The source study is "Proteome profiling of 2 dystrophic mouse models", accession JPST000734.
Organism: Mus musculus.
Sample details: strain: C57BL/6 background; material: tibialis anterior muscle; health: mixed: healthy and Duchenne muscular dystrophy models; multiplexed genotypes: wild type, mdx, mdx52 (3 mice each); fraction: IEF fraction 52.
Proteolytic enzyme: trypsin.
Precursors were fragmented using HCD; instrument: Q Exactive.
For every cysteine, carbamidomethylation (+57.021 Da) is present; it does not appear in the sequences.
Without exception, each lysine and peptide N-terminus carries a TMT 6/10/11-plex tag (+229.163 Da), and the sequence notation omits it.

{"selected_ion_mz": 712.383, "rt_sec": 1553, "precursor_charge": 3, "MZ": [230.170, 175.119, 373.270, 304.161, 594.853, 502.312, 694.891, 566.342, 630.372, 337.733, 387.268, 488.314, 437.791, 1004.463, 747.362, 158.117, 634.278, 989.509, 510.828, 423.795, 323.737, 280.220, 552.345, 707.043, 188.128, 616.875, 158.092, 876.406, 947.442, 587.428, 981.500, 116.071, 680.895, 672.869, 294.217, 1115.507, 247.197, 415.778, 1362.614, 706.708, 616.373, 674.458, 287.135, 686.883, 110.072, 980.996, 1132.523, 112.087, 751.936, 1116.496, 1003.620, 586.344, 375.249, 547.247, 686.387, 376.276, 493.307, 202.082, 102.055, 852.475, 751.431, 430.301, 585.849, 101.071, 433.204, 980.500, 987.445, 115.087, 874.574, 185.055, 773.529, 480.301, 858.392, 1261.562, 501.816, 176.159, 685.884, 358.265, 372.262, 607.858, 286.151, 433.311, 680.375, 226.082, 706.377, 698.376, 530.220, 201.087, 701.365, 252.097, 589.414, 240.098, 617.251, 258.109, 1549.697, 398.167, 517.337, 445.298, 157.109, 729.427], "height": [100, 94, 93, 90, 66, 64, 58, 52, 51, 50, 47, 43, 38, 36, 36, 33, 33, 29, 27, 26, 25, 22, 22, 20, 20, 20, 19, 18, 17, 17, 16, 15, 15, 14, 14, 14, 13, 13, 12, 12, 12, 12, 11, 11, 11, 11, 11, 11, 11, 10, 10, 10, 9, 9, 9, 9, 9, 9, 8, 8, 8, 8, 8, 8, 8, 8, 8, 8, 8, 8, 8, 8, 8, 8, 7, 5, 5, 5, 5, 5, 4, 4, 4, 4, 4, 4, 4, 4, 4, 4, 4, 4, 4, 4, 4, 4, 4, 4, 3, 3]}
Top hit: KSVTEQGAELSNEER
Est. probability: 0.99
Also possible: none in contention
Modifications: only the fixed ones | Chemical formula: C83[13C]8H153N23[15N]2O33 | Bond coverage: 14 of 14 | Observed mass: 2134.127 Da | Peptide ends: one end was not made by the enzyme | Residues the ladder does not order: none
Assignments: {"intact tag": 230.170, "y1": 175.119, "y2": 304.161, "b7 2+": 594.853, "b5 2+": 502.312, "b9 2+": 694.891, "b6 2+": 566.342, "b8 2+": 630.372, "b2 2+": 337.733, "b3 2+": 387.268, "b4 2+": 437.791, "y9": 1004.463, "y6": 747.362, "y5": 634.278, "precursor-NH3 3+ M+1": 707.043, "y1-NH3": 158.092, "y7": 876.406, "y8": 947.442, "b1": 587.428, "b1 2+": 294.217, "y12": 1362.614, "precursor-NH3 3+": 706.708, "b2": 674.458, "y2-NH3": 287.135, "y10": 1132.523, "immonium R-NH3": 112.087, "b10 2+ M+1": 751.936, "b5": 1003.620, "b7-NH3 2+": 586.344, "y4": 547.247, "b5-H2O 2+": 493.307, "SN internal": 202.082, "immonium E": 102.055, "b10 2+": 751.431, "b7-H2O 2+": 585.849, "immonium Q": 101.071, "y3": 433.204, "y9-NH3": 987.445, "b4": 874.574, "b3": 773.529, "y7-H2O": 858.392, "y11": 1261.562, "b9-H2O 2+": 685.884, "y2-H2O": 286.151, "precursor-H2O 3+": 706.377, "y4-NH3": 530.220, "AE internal": 201.087, "EQ-H2O internal": 240.098, "y5-NH3": 617.251, "EQ internal": 258.109, "y1-H2O": 157.109}